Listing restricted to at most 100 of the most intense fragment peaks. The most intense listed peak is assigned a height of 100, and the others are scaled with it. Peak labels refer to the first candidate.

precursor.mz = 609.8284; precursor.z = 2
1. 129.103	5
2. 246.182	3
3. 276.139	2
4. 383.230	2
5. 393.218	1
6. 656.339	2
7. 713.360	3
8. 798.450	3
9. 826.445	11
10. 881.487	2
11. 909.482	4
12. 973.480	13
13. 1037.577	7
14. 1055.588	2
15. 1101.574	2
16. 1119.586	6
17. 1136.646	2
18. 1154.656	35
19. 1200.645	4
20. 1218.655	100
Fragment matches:
1218.655: parent
973.480: b9
826.445: b8
1037.577: b10-CH4SO
909.482: b9-CH4SO
246.182: y2
713.360: b7
798.450: a8
656.339: b6
1101.574: b10
393.218: y3
Best candidate: RLGEAEGLM[Oxidation]KV
Confidence: 99%
Also possible: none in contention
Mods: oxidation on M9
Formula: C51H91N15O17S
Monoisotopic mass: 1217.6438 Da
Error: -1.3 ppm
Source protein: Solute carrier family 38 member 10 (SLC38A10, Q9HBR0)
Residues: 413-423
Species: Homo sapiens

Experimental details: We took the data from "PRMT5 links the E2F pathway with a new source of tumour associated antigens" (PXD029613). Source organism: Homo sapiens. Sample conditions: strain: HCT116; material: colon cancer cells. Was there a digestion step? No, the peptides were measured without protease treatment. The experiment used Orbitrap Fusion Lumos as its mass spectrometer.